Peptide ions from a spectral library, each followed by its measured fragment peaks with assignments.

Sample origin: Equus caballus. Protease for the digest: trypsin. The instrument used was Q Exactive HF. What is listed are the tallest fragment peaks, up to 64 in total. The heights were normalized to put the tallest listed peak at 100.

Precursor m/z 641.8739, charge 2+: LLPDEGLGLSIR
* 133.043(2)
* 136.076(9)
* 141.102(5)
* 143.119(2) <internal-GL-CO>
* 147.113(2)
* 158.093(4) <y1-NH3>
* 167.082(3)
* 171.113(2) <internal-GL>
* 173.129(2) <internal-LS-CO>
* 175.120(29) <y1>
* 178.054(2)
* 185.084(2)
* 185.093(38) <internal-PD-CO>
* 185.129(2)
* 185.166(2)
* 187.145(11)
* 199.171(3)
* 199.181(71) <a2>
* 201.124(8) <internal-LS>
* 213.088(75) <internal-PD>
* 213.099(2)
* 215.139(10)
* 227.176(13) <b2>
* 235.145(2)
* 245.077(3) <internal-DE>
* 260.197(2)
* 288.204(7) <y2>
* 300.156(2) <internal-EGL>
* 302.100(9) <internal-DEG>
* 303.751(8)
* 303.772(3)
* 314.136(6)
* 314.207(2) <internal-LSI>
* 324.119(3) <internal-PDE-H2O>
* 329.150(2)
* 339.167(3)
* 342.131(25) <internal-PDE>
* 358.209(6) <y3-NH3>
* 375.236(17) <y3>
* 381.141(6)
* 399.152(16) <internal-PDEG>
* 410.240(2)
* 415.184(2) <internal-DEGL>
* 466.229(3)
* 484.242(23)
* 488.320(8) <y4>
* 512.236(5) <internal-PDEGL>
* 528.316(3) <y5-NH3>
* 528.788(5) <y10++>
* 545.342(74) <y5>
* 654.349(5)
* 658.427(20) <y6>
* 715.448(85) <y7>
* 826.480(9) <y8-H2O>
* 827.473(2)
* 844.490(100) <y8>
* 941.504(7) <y9-H2O>
* 942.489(3) <y9-NH3>
* 959.407(2)
* 959.518(100) <y9>
* 1056.571(99) <y10>
* 1056.680(2)
* 1056.699(2)
* 1057.449(2)
Estimated confidence: 99%

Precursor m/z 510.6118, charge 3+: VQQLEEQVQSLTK
* 130.050(15)
* 130.087(10) <y1-NH3>
* 136.076(83)
* 141.988(9)
* 147.063(10)
* 147.113(36) <y1>
* 156.952(9)
* 173.129(16)
* 175.120(35)
* 175.878(9)
* 183.113(11)
* 183.353(9)
* 185.056(14)
* 185.165(10)
* 186.757(10)
* 196.184(86)
* 200.140(11) <a2>
* 211.108(12) <b2-NH3>
* 228.135(48) <b2>
* 240.098(11)
* 248.160(35) <y2>
* 249.160(18)
* 257.958(8)
* 259.094(11)
* 303.767(24)
* 339.166(11) <b3-NH3>
* 340.259(88)
* 354.164(9)
* 356.194(47) <b3>
* 369.042(11)
* 402.128(10)
* 448.279(31) <y4>
* 469.280(15) <b4>
* 473.284(12)
* 518.310(100)
* 559.309(21) <y5-NH3>
* 567.020(9)
* 576.337(18) <y5>
* 675.405(20) <y6>
* 730.988(9)
* 744.435(14)
* 1065.770(10)
* 1285.790(9)
Estimated confidence: 99%